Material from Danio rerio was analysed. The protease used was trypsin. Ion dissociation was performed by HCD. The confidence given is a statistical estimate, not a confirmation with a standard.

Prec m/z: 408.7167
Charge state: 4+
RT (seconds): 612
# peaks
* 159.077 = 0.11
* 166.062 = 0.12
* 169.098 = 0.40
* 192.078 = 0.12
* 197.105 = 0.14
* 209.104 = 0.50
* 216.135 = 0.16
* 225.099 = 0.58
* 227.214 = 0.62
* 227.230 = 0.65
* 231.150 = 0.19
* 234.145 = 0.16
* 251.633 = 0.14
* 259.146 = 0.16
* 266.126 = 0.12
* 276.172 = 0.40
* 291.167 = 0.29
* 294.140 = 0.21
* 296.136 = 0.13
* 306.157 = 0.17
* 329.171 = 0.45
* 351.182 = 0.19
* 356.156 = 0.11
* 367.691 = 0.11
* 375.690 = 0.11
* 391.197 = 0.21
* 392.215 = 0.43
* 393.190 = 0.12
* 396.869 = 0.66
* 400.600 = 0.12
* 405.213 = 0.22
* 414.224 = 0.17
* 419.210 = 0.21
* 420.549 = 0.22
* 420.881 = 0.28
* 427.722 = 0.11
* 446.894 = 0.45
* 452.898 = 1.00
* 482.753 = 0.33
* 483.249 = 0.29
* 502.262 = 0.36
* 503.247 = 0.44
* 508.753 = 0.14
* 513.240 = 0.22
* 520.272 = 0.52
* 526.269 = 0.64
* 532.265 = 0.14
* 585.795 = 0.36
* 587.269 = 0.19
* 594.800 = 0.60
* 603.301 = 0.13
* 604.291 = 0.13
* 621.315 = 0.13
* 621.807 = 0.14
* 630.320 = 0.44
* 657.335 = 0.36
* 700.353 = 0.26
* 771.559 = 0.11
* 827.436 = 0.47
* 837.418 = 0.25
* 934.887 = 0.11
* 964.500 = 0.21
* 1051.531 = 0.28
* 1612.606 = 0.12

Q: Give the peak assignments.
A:
| m/z | ion |
|---|---|
| 234.145 | y2 +SK |
| 291.167 | y3 +G |
| 392.215 | y4 +T |
| 520.272 | y5 +Q |
| 657.335 | y6 +H |
| 329.171 | y6(2+) |
| 827.436 | y8 +GL |
| 414.224 | y8(2+) |
| 964.500 | y9 +H |
| 482.753 | y9(2+) |
| 1051.531 | y10 +S |
| 526.269 | y10(2+) |
| 351.182 | y10(3+) |
| 594.800 | y11(2+) +H |
| 396.869 | y11(3+) |
| 630.320 | y12(2+) +A |
| 420.549 | y12(3+) |
| 452.898 | y13(3+) +P |
| 276.172 | b2 +FK |
| 216.135 | y2-18 |
| 502.262 | y5-18 |
| 503.247 | y5-17 |
| 251.633 | y5-18(2+) |
| 405.213 | y8-18(2+) |
| 585.795 | y11-18(2+) |
| 621.315 | y12-18(2+) |
| 621.807 | y12-17(2+) |
| 259.146 | b2-17 |
| 159.077 | int TG |
| 169.098 | int PA |
| 197.105 | int HS-28 |
| 209.104 | int AH |
| 225.099 | int HS |
| 266.126 | int HQ |
| 296.136 | int AHS |
| 306.157 | int PAH |
| 393.190 | int PAHS |
| 587.269 | int PAHSHG |
| 420.881 | y12(3+) 13C |

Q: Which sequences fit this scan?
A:
#1 FKPAHSHGLHQTGSK (confidence 99%)

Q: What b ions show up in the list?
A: b2.

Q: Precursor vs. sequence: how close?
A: Against the calculated m/z of 408.7155, the error is +3.0 ppm.

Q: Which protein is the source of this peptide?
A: Uncharacterized protein isoform X1 (LOC137496708, A0AB32U3K1), residues 552 to 566.

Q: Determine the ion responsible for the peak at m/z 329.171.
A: m/z 329.171 = y6(2+); the last 6 residues (HQTGSK), charge 2+.